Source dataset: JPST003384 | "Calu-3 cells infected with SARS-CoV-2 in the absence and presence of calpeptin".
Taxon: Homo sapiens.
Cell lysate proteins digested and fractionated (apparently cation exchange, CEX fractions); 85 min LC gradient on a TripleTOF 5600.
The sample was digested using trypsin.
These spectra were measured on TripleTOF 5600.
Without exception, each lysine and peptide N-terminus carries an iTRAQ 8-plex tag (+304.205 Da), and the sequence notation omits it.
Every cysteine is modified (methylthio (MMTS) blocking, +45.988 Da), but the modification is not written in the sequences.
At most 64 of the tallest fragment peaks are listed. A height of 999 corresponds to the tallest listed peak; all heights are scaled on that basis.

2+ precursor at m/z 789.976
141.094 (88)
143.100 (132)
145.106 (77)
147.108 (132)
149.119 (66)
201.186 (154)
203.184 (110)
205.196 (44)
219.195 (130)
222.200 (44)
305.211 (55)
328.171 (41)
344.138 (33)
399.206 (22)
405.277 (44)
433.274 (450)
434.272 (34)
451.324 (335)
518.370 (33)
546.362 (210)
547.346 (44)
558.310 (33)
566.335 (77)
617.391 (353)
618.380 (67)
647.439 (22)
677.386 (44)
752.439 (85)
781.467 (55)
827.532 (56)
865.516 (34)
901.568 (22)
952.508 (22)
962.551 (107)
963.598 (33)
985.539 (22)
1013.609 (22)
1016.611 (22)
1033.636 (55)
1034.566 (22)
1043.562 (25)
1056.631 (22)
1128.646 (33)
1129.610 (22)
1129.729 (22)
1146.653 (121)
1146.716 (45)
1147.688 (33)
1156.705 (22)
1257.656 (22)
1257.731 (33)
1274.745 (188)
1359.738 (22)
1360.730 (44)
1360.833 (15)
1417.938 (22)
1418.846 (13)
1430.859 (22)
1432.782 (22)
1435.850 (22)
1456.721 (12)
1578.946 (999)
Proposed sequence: QLAPIWDK, 0.99
Mods: only the fixed ones
Chemical formula: C60[13C]14H119N17[15N]2O18
Calculated mass: 1577.9391 Da
Explained intensity: 36%
Cleavages seen: 7 of 7
Protein: Protein disulfide-isomerase (P4HB, P07237)
Residues: 402-409
Taxon: Homo sapiens
Fragment matches:
141.094 (88) [?]
143.100 (132) [?]
145.106 (77) [?]
147.108 (132) [?]
149.119 (66) [?]
201.186 (154) [?]
203.184 (110) [?]
205.196 (44) [?]
219.195 (130) [?]
222.200 (44) [?]
305.211 (55) [?]
328.171 (41) [?]
344.138 (33) [?]
399.206 (22) [?]
405.277 (44) [a1]
433.274 (450) [b1]
434.272 (34) [?]
451.324 (335) [y1]
518.370 (33) [a2]
546.362 (210) [b2]
547.346 (44) [?]
558.310 (33) [?]
566.335 (77) [y2]
617.391 (353) [b3]
618.380 (67) [?]
647.439 (22) [?]
677.386 (44) [?]
752.439 (85) [y3]
781.467 (55) [precursor-NH3++]
827.532 (56) [b5]
865.516 (34) [y4]
901.568 (22) [?]
952.508 (22) [?]
962.551 (107) [y5]
963.598 (33) [?]
985.539 (22) [?]
1013.609 (22) [b6]
1016.611 (22) [?]
1033.636 (55) [?]
1034.566 (22) [?]
1043.562 (25) [?]
1056.631 (22) [?]
1128.646 (33) [b7]
1129.610 (22) [?]
1129.729 (22) [?]
1146.653 (121) [?]
1146.716 (45) [?]
1147.688 (33) [?]
1156.705 (22) [?]
1257.656 (22) [?]
1257.731 (33) [?]
1274.745 (188) [?]
1359.738 (22) [?]
1360.730 (44) [?]
1360.833 (15) [?]
1417.938 (22) [?]
1418.846 (13) [?]
1430.859 (22) [?]
1432.782 (22) [?]
1435.850 (22) [?]
1456.721 (12) [?]
1578.946 (999) [?]